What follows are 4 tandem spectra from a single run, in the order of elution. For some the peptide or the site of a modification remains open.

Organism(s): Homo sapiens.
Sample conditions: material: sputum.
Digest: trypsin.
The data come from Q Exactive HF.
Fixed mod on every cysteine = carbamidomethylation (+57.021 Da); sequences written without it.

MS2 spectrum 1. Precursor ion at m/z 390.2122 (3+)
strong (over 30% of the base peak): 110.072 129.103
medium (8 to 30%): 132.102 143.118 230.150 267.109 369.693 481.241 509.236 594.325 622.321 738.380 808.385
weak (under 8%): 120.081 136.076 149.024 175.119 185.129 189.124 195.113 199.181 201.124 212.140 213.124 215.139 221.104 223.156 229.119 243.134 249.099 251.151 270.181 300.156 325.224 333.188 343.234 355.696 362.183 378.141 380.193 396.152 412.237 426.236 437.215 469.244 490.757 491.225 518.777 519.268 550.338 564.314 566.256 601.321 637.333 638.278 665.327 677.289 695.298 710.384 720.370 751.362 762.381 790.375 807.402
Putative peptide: TKLEEHLEGI - 0.99
Elemental formula: C51H85N13O18
Explained intensity: 42%
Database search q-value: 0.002
Fragment matches:
110.072 → imm(H)
738.380 → b6
509.236 → internal-LEEH
230.150 → b2
808.385 → y7-H2O
132.102 → y1
369.693 → b6²⁺
437.215 → internal-HLEG
396.152 → internal-EEH
212.140 → b2-H2O
343.234 → b3
189.124 → y2
601.321 → b5
720.370 → b6-H2O
519.268 → b9²⁺
378.141 → internal-EEH-H2O
710.384 → a6
325.224 → b3-H2O
426.236 → b7²⁺
380.193 → internal-EHL
300.156 → y3-H2O
490.757 → b8²⁺
362.183 → internal-EHL-H2O
213.124 → b2-NH3

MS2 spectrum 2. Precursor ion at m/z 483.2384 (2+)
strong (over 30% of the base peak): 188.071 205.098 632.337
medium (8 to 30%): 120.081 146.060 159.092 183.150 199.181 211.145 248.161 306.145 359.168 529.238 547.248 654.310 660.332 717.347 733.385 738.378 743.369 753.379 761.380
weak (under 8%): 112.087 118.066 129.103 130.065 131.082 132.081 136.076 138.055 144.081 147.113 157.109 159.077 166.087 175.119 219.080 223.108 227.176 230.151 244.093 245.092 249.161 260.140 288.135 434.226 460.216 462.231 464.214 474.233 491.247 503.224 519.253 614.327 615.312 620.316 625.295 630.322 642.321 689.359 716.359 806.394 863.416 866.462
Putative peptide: RSDTSLTW - 0.99
Elemental formula: C41H64N12O15
Explained intensity: 42%
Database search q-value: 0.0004
Fragment matches:
632.337 → a6
205.098 → y1
660.332 → b6
733.385 → a7
547.248 → b5
159.092 → imm(W)
306.145 → y2
743.369 → b7-H2O
761.380 → b7
359.168 → b3
529.238 → b5-H2O
460.216 → b4
519.253 → a5
288.135 → y2-H2O
474.233 → precursor-H2O²⁺
642.321 → b6-H2O
112.087 → imm(R-NH3)

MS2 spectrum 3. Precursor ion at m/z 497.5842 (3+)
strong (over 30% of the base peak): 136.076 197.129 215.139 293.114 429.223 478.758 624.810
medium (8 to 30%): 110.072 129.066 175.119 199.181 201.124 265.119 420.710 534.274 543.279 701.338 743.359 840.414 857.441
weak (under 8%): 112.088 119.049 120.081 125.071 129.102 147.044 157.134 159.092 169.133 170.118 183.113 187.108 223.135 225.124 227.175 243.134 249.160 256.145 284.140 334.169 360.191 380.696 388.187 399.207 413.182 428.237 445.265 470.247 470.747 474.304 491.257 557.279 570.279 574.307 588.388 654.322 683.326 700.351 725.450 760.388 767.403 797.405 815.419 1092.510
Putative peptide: EIYEVPWENRR - 0.99
Elemental formula: C67H99N19O20
Explained intensity: 83%
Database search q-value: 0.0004
Fragment matches:
136.076 → imm(Y)
429.223 → y6²⁺
624.810 → y9²⁺
478.758 → y7²⁺
215.139 → a2
293.114 → internal-YE
197.129 → internal-VP
265.119 → internal-YE-CO
543.279 → y8²⁺
175.119 → y1
420.710 → y6-NH3²⁺
840.414 → y6-NH3
534.274 → y8-H2O²⁺
743.359 → y5-NH3
857.441 → y6
557.279 → y4-NH3
284.140 → internal-PW
683.326 → internal-PWENR
445.265 → y3
256.145 → internal-PW-CO
388.187 → b3-H2O
574.307 → y4
760.388 → y5
413.182 → internal-PWE
380.696 → y5²⁺
225.124 → b2-H2O
243.134 → b2
159.092 → imm(W)
112.088 → imm(R-NH3)
169.133 → internal-VP-CO
223.135 → y3²⁺
428.237 → y3-NH3
470.747 → y7-NH3²⁺ isotope
470.247 → y7-NH3²⁺

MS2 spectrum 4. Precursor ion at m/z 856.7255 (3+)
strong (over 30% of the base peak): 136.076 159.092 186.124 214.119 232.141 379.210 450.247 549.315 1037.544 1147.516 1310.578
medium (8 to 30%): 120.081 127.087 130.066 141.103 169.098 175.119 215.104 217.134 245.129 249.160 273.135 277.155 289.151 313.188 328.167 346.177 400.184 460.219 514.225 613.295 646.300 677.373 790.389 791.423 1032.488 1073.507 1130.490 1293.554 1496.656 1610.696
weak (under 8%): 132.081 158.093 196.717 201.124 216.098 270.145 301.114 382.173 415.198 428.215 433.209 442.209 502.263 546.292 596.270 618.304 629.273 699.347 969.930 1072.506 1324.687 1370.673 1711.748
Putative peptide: NVVDGQPFTNWYDN(-17.03)GSNQVAFGR - 0.65 or NVVDGQPFTNWYDNGSN(-17.03)QVAFGR - 0.05 or another sequence or form - 0.30
The peaks do not settle the modification site.
Fragment matches (first sequence):
186.124 → a2
1147.516 → y11
450.247 → y4
159.092 → imm(W)
1310.578 → y12
214.119 → b2
232.141 → y2
136.076 → imm(Y)
379.210 → y3
549.315 → y5
313.188 → b3
1032.488 → y10
217.134 → internal-PF-CO
460.219 → internal-PFTN
245.129 → internal-PF
613.295 → b6
1496.656 → y13
346.177 → internal-PFT
175.119 → y1
646.300 → internal-PFTNW
400.184 → internal-VDGQ
677.373 → y6
1130.490 → y11-NH3
215.104 → internal-VD
120.081 → imm(F)
791.423 → y7
328.167 → internal-PFT-H2O
1610.696 → y14
1293.554 → y12-NH3
158.093 → y1-NH3
428.215 → b4
216.098 → internal-TN
596.270 → b6-NH3
301.114 → internal-DGQ
1072.506 → b10
1711.748 → y15
969.930 → y17-NH3²⁺